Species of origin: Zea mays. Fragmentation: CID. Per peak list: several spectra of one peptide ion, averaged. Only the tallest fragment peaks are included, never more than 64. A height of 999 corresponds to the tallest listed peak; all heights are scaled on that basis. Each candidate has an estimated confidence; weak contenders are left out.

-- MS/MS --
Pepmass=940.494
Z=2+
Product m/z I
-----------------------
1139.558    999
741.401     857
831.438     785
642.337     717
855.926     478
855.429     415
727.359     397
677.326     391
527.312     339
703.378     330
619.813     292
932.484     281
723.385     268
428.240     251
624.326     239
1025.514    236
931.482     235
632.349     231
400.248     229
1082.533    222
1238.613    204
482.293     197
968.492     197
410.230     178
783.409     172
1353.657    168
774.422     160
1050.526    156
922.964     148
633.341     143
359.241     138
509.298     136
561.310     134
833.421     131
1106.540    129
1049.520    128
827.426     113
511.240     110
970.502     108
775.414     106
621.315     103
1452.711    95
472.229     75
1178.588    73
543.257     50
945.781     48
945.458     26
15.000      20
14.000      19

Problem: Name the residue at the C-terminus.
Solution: R (arginine).

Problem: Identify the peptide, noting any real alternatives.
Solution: GLGSLVDVGGGHGAAAMAIAR
Confidence: very high, 99%
Could also be: nothing close

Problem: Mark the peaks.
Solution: {"y3": 359.241, "a5": 400.248, "b5-H2O": 410.230, "b5": 428.240, "b6-H2O": 509.298, "b6": 527.312, "y5": 561.310, "y14++": 619.813, "b7-H2O": 624.326, "y6": 632.349, "b7": 642.337, "y15++": 677.326, "y7": 703.378, "b8-H2O": 723.385, "b8": 741.401, "y8": 774.422, "y8 iso1": 775.414, "y17++": 783.409, "y9": 831.438, "b10": 855.429, "precursor-H2O++": 931.482, "y10": 968.492, "y11": 1025.514, "b12": 1049.520, "b12 iso1": 1050.526, "y12": 1082.533, "b13": 1106.540, "y13": 1139.558, "y14": 1238.613, "y15": 1353.657, "y16": 1452.711}

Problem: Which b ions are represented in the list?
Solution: b5, b6, b7, b8, b10, b12 and b13.

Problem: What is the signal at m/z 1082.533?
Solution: Ion: y12. m/z: 1082.533. Corresponds to the last 12 residues (GGHGAAAMAIAR), charge 1+.